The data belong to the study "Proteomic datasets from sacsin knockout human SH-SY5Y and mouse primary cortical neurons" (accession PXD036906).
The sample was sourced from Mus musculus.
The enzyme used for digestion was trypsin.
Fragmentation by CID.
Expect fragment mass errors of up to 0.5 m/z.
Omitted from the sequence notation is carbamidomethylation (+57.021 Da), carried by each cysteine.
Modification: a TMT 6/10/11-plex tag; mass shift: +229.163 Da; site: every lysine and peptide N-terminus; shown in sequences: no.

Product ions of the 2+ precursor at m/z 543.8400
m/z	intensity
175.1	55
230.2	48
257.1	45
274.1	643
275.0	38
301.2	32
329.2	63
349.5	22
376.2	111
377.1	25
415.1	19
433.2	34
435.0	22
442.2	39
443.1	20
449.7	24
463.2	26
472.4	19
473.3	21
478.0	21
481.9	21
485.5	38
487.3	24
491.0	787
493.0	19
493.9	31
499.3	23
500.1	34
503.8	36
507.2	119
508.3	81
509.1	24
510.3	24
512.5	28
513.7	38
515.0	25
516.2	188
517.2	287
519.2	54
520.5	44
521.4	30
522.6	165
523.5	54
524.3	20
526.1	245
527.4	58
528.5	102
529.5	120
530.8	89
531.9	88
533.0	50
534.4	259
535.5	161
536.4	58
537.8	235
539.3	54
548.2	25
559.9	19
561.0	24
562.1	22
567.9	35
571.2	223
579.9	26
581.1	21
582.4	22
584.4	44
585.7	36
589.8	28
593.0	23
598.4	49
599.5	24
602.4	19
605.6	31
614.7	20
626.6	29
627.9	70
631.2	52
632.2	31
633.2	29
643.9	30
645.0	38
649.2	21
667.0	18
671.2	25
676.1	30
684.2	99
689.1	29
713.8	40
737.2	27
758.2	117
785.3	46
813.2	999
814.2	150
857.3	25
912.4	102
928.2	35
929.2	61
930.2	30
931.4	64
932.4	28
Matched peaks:
m/z 175.1: y1
m/z 274.1: y2
m/z 516.2: y4
m/z 758.2: y6
m/z 329.2: b1
m/z 442.2: b2
m/z 571.2: b3
m/z 684.2: b4
m/z 813.2: b5
m/z 912.4: b6
m/z 301.2: a1
m/z 814.2: b5 M+1
Leading candidate: VLELEVR - fairly confident
PTMs: only the fixed ones
Theoretical neutral mass: 1085.6647 Da
Intensity explained: 34%
Cleavages seen: 6 of 6
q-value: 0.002
Precursor neutral mass: 1085.665 Da